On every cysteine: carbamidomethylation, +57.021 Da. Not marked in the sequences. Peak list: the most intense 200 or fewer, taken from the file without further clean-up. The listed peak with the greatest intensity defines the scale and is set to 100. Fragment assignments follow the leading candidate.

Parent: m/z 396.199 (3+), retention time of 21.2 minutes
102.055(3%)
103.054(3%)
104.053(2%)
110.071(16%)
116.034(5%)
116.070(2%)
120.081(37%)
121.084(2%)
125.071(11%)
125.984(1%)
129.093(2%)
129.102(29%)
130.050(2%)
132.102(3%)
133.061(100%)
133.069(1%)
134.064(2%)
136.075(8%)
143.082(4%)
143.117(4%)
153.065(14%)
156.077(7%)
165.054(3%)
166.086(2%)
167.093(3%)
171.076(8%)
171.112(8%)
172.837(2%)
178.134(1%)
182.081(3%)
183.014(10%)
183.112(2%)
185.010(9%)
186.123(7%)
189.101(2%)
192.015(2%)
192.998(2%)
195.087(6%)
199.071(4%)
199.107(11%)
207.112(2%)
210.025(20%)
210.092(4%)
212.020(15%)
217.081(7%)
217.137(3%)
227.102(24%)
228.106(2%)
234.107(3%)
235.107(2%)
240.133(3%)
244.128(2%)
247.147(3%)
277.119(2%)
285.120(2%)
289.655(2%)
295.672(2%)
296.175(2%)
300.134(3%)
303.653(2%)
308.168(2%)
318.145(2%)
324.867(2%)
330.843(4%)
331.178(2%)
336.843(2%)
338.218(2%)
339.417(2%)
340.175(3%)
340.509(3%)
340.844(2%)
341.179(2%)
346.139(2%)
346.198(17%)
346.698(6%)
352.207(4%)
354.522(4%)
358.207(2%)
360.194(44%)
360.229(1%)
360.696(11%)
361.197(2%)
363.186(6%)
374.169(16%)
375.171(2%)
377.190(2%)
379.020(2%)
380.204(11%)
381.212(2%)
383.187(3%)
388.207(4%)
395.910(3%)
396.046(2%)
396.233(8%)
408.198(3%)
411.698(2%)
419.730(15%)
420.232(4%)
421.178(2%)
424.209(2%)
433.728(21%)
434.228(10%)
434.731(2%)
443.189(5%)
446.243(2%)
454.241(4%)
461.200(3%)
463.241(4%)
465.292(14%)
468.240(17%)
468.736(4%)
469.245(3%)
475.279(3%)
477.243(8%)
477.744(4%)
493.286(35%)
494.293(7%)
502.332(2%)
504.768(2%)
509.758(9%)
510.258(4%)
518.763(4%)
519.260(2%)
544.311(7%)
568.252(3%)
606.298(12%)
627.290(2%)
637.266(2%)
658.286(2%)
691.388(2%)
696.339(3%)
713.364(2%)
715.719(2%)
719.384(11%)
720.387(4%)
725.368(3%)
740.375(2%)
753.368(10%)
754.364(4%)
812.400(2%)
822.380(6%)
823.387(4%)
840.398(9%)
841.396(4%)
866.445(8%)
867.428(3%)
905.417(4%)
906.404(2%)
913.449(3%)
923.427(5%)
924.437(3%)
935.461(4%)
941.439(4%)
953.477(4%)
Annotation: y1 at 133.061, y2 at 234.107, b2 at 171.112, b5 at 493.286, b5^2 at 247.147, b6^2 at 295.672, b7 at 719.384, b7^2 at 360.194, b8 at 866.445, b8^2 at 433.728, b9 at 953.477, b9^2 at 477.243, y1-17 at 116.034, y2-17 at 217.081, b4-18 at 338.218, b5-18 at 475.279, b9-18 at 935.461, b9-18^2 at 468.240, b10-18^2 at 518.763, a2 at 143.117, a5 at 465.292, a7 at 691.388, internal GH-28 at 167.093, internal GK at 186.123, internal GH at 195.087, internal PE-28 at 199.107, internal FS-28 at 207.112, internal PE at 227.102, internal FS at 235.107, internal EF at 277.119, internal PEF at 374.169, internal GKGH at 380.204, internal KGHP at 420.232, internal GHPE at 421.178, internal PEFS at 461.200, immonium E at 102.055, immonium H at 110.071, immonium F at 120.081, immonium F+i at 121.084, y1+i at 134.064, internal PE+i at 228.106, b7^2+i at 360.696, b7^2+2i at 361.197, internal PEF+i at 375.171, b8^2+i at 434.228, b8^2+2i at 434.731, b9^2+i at 477.744, b5+i at 494.293, b10-18^2+i at 519.260, b7+i at 720.387
Top candidate: IGKGHPEFSTN, probability 0.99
Bonds covered: 7 of 10
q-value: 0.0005
Protein's organism: Homo sapiens
Measured neutral mass: 1185.575 Da
Peptide ends: one end was not made by the enzyme
Order not shown by the fragments: I1-G2, K3-H5

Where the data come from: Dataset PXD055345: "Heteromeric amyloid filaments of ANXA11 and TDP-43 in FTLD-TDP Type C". The origin of the sample is Homo sapiens. Experimental condition: material: prefrontal cortex, sarkosyl-insoluble filament extract; clinical group: FTLD-TDP type C; extract: sarkosyl-insoluble, chymotrypsin digest; fraction: 2. Proteolytic enzyme: chymotrypsin. MS2 spectra: HCD, acquired on Q Exactive Plus.